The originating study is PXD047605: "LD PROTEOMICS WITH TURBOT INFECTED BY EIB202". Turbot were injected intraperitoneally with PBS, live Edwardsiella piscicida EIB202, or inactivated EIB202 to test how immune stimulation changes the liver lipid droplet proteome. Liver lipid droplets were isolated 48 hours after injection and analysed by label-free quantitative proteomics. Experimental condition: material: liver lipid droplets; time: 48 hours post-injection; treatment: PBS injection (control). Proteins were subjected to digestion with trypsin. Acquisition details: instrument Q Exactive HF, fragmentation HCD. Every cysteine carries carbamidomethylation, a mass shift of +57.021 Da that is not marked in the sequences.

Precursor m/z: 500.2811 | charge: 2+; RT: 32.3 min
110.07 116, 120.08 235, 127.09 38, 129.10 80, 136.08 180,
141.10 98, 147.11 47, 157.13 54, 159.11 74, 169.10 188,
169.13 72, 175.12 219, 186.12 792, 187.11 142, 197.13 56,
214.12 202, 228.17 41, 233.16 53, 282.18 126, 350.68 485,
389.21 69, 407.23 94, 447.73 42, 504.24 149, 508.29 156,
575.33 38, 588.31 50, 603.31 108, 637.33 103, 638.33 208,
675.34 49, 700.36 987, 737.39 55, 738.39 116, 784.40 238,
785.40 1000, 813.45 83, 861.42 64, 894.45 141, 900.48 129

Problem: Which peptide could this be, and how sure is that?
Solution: VSLPVDVDR
P(correct): 90%

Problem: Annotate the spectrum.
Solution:
- 159.11: a2
- 169.10: b2-H2O
- 175.12: y1
- 187.11: b2
- 282.18: b3-H2O
- 350.68: y6(2+)
- 389.21: y3
- 407.23: y7(2+)
- 504.24: y4
- 603.31: y5
- 700.36: y6
- 813.45: y7
- 900.48: y8